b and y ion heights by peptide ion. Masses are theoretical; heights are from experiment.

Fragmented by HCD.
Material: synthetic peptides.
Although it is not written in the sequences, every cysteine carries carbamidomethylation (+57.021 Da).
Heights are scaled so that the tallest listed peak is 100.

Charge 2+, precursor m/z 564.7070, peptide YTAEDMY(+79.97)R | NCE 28
175.1190 8 y1
265.1183 18 b2
418.1486 6 y2
483.1754 2 y7^2
549.1891 15 y3
664.2161 32 y4
793.2586 25 y5
864.2958 100 y6
965.3434 30 y7

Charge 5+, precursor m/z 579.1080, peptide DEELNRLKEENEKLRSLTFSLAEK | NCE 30
147.1128 67 y1
230.6419 9 y4^2
245.0768 100 b2
274.1579 11 y5^2
276.1554 19 y2
347.1925 60 y3
347.6921 21 y6^2
374.1194 18 b3
379.1774 7 b6^2
460.2766 44 y4
545.9737 11 y14^3
547.3086 82 y5
588.9879 14 y15^3
632.0021 19 y16^3
632.8666 39 y11^2
674.7004 11 y17^3
685.8309 11 b11^2
694.3770 32 y6
696.9141 25 y12^2
712.3951 18 y18^3
733.3853 75 b18^3
782.4080 32 b19^3
811.4187 67 b20^3
818.4568 12 y14^2
840.1378 11 y21^3
849.1134 11 b21^3
872.7924 11 b22^3

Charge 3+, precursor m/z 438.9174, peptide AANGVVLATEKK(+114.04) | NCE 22
143.0815 56 b2
257.1244 10 b3
261.1557 8 y1
310.1741 14 y4^2
314.1459 9 b4
345.6927 15 y5^2
389.2507 11 y2
402.2347 13 y6^2
413.2143 20 b5
451.7689 31 y7^2
501.3031 8 y8^2
512.2827 32 b6
518.2933 23 y3
529.8138 35 y9^2
586.8353 41 y10^2
619.3409 77 y4
622.3539 13 y11^2
625.3668 13 b7
690.3781 100 y5
696.4039 3 b8
803.4622 56 y6
902.5306 38 y7
1058.6205 2 y9

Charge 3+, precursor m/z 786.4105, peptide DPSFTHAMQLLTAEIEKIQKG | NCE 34
204.1343 57 y2
213.0870 17 b2
287.1896 2 y5^2
300.1190 20 b3
332.1928 20 y3
378.6692 5 b7^2
408.2529 12 y7^2
444.1895 4 b8^2
445.2769 17 y4
447.1874 5 b4
472.7742 11 y8^2
508.2187 100 b9^2
508.2928 15 y9^2
548.2351 7 b5
558.8166 32 y10^2
564.7607 75 b10^2
573.3719 34 y5
615.3586 6 y11^2
621.3028 17 b11^2
671.8267 18 b12^2
702.4145 45 y6
707.3452 7 b13^2
756.3311 19 b7
771.8665 5 b14^2
801.4502 9 y14^2
815.4985 39 y7
836.9688 4 y15^2
887.3716 26 b8
905.4982 15 y16^2
944.5411 41 y8
956.0220 13 y17^2
1029.5563 5 y18^2
1073.0723 7 y19^2
1077.5486 4 b19^2
1116.6259 53 y10
1128.5143 53 b10
1229.7100 12 y11
1241.5983 15 b11

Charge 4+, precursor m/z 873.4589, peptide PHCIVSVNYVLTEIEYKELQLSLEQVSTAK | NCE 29
147.1128 12 y1
218.1499 11 y2
235.1190 25 b2
319.1976 24 y3
395.1496 10 b3
406.2296 44 y4
454.2263 47 b8^2
505.2980 21 y5
508.2337 17 b4
535.7581 100 b9^2
538.3033 7 y10^2
585.2922 44 b10^2
607.3021 33 b5
633.3566 39 y6
641.8343 15 b11^2
692.3581 14 b12^2
694.3341 15 b6
756.8794 17 b13^2
762.3992 76 y7
763.3926 35 b19^3
787.4434 15 y14^2
793.4025 25 b7
868.9751 24 y15^2
875.4833 58 y8
877.9427 11 b15^2
907.4454 75 b8
910.4788 6 b23^3
933.4964 31 y16^2
959.4744 6 b16^2
962.5153 99 y9
990.0384 46 y17^2
1023.5219 7 b17^2
1054.5597 29 y18^2
1070.5088 54 b9
1075.5994 51 y10
1088.0432 33 b18^2
1105.0835 72 y19^2
1115.5742 3 b29^3
1144.5852 22 b19^2
1161.6256 58 y20^2
1169.5771 44 b10
1203.6580 31 y11
1208.6145 24 b20^2
1211.1598 8 y21^2
1265.1565 6 b21^2
1282.6613 17 b11
1292.6914 4 y22^2
1316.7421 12 y12
1429.7358 4 b24^2
1445.7845 14 y13
1573.8795 6 y14

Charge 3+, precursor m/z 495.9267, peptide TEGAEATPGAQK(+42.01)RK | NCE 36
231.0975 26 b2
288.1190 11 b3
303.2139 2 y2
336.7112 3 y5^2
359.1561 3 b4
365.2219 6 y6^2
413.7483 79 y7^2
464.2722 13 y8^2
473.3195 4 y3
499.7907 5 y9^2
564.3120 4 y10^2
599.8306 2 y11^2
601.3780 7 y4
628.3413 8 y12^2
672.4152 5 y5
729.4366 18 y6
826.4894 100 y7
927.5370 13 y8
998.5742 6 y9
1127.6167 2 y10

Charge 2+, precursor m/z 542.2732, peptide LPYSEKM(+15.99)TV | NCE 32
118.0863 5 y1
211.1441 24 b2
219.1339 19 y2
366.1693 7 y3
374.2074 5 b3
461.2395 2 b4
483.7337 4 b8^2
485.7311 100 y8^2
494.2643 14 y4
590.2820 2 b5
623.3069 8 y5
710.3389 52 y6
718.3770 9 b6
865.4124 2 b7
873.4022 45 y7
970.4550 23 y8

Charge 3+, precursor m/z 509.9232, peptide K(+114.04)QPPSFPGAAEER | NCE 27
175.1190 2 y1
304.1616 6 y2
365.1799 100 y7^2
371.2037 10 b2
433.2041 3 y3
438.7141 4 y8^2
468.2565 2 b3
477.2456 1 b8^2
504.2412 9 y4
530.7565 2 y10^2
575.2784 9 y5
579.2829 15 y11^2
632.2998 33 y6
652.3413 13 b5
729.3526 37 y7
799.4097 28 b6

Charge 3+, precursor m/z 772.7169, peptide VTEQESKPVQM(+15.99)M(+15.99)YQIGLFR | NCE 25
175.1190 11 y1
201.1234 55 b2
322.1874 16 y2
330.1660 8 b3
435.2714 8 y3
448.7531 3 y7^2
458.2245 15 b4
492.2929 61 y4
522.2708 4 y8^2
563.7906 4 b10^2
587.2672 15 b5
595.7885 17 y9^2
605.3770 47 y5
637.3083 6 b11^2
659.8177 20 y10^2
674.2991 5 b6
710.8260 6 b12^2
733.4355 42 y6
757.8784 63 y12^2
792.3577 3 b13^2
802.3941 7 b7
821.9258 29 y13^2
856.3869 2 b14^2
865.4418 93 y14^2
896.4988 33 y7
899.4469 2 b8
912.9290 6 b15^2
929.9631 100 y15^2
941.4397 2 b16^2
993.9924 81 y16^2
998.5153 10 b9
1043.5343 15 y8
1058.5137 98 y17^2
1109.0376 33 y18^2
1126.5739 11 b10
1190.5697 14 y9
1273.6093 2 b11
1318.6283 5 y10
1514.7494 17 y12

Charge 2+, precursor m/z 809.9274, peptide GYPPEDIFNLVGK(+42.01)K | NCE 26
374.2398 2 y3
651.3586 3 y11^2
699.8850 100 y12^2
847.5036 1 y7
1301.7100 5 y11
1398.7627 1 y12

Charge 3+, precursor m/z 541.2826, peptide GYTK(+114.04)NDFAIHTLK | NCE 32
147.1128 28 y1
221.0921 37 b2
249.6554 14 y4^2
260.1969 17 y2
306.1974 18 y5^2
322.1397 12 b3
341.7159 10 y6^2
361.2445 45 y3
415.2502 18 y7^2
498.3035 100 y4
529.7851 14 y9^2
562.7722 7 b9^2
564.2776 5 b4
611.3875 67 y5
650.8541 21 y10^2
678.3206 4 b5
682.4246 94 y6
701.3779 50 y11^2
793.3475 14 b6
829.4930 37 y7
940.4159 7 b7
944.5200 26 y8
1011.4531 7 b8
1058.5629 55 y9
1124.5371 4 b9